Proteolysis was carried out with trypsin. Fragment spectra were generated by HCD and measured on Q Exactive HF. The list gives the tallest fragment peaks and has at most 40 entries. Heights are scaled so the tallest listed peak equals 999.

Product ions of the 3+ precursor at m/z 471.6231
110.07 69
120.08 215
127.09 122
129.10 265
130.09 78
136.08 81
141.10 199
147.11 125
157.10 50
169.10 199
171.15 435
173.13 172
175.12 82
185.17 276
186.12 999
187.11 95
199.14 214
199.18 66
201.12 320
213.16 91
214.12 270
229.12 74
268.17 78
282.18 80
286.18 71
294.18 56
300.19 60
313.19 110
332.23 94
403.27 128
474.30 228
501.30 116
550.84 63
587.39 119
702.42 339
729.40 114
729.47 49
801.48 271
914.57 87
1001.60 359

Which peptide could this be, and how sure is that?
NVVVSLVDIAAGKK
Est. probability: 0.99

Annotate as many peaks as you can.
mz,ion
129.10,y(1)-H2O
130.09,y(1)-NH3
147.11,y(1)
169.10,int(VS-H2O)
171.15,int(VV-CO)
173.13,int(SL-CO)
185.17,int(LV-CO)
186.12,a(2)
187.11,int(VS)
199.14,int(VV)
201.12,int(SL)
213.16,int(LV)
214.12,b(2)
229.12,int(DI)
268.17,int(VVS-H2O)
282.18,int(VSL-H2O)
286.18,int(VVS)
300.19,int(VSL)
313.19,b(3)
332.23,y(3)
403.27,y(4)
474.30,y(5)
501.30,y(10)²⁺
550.84,y(11)²⁺
587.39,y(6)
702.42,y(7)
801.48,y(8)
914.57,y(9)
1001.60,y(10)

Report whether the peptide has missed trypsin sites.
After K13; 1 in total.